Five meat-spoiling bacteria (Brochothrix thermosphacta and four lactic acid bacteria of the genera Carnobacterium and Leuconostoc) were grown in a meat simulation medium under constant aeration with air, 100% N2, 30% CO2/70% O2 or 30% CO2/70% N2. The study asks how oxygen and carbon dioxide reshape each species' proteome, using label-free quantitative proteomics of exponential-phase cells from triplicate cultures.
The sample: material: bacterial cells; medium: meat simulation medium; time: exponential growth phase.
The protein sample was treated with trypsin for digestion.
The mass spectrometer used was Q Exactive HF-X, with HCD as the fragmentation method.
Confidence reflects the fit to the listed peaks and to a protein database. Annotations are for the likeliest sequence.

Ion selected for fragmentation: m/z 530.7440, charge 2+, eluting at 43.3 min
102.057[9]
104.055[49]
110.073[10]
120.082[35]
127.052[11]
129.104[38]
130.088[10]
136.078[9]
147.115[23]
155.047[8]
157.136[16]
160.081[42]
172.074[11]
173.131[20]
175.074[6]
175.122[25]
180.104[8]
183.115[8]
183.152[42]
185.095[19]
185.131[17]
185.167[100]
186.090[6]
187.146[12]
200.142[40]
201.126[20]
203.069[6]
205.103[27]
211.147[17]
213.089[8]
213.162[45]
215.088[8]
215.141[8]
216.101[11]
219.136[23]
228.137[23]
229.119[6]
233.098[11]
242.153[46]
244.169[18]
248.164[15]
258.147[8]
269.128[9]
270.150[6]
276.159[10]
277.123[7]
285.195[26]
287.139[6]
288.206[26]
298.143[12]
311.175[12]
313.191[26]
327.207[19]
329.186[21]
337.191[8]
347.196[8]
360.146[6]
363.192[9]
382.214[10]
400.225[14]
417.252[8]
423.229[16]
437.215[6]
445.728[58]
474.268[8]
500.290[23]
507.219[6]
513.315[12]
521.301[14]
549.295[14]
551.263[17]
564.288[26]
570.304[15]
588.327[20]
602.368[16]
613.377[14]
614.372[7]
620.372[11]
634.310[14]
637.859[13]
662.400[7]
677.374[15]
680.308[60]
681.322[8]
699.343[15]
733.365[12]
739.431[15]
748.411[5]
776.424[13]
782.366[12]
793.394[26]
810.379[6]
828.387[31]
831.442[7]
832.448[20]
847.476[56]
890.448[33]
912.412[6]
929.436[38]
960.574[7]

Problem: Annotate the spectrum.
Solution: 104.055 [imm(M)]; 129.104 [y(1)-H2O]; 929.436 [y(7)]; 120.082 [imm(F)]; 828.387 [y(6)]; 205.103 [a(2)]; 147.115 [y(1)]; 423.229 [y(3)]; 699.343 [y(5)]; 570.304 [y(4)]; 233.098 [b(2)]; 130.088 [y(1)-NH3]; 276.159 [y(2)]; 102.057 [imm(E)]; 215.088 [b(2)-H2O]; 258.147 [y(2)-H2O]; 810.379 [y(6)-H2O]; 912.412 [y(7)-NH3]

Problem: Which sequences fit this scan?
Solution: MTEEFFEK
Chance of being right: 99%
Competing matches: none close

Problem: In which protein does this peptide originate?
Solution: dTDP-4-dehydrorhamnose 3,5-epimerase family protein (KIJ12_08705, A0A9Q3SZ23, Leuconostoc gasicomitatum), residues 1 to 8.

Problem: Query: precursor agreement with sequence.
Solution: The calculated m/z equals 530.7364; accordingly, the error equals +14.3 ppm.

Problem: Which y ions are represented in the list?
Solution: y1, y2, y3, y4, y5, y6 and y7.

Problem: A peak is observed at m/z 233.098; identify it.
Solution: The m/z 233.098 peak is b(2), meaning the first 2 residues (MT), charge 1+.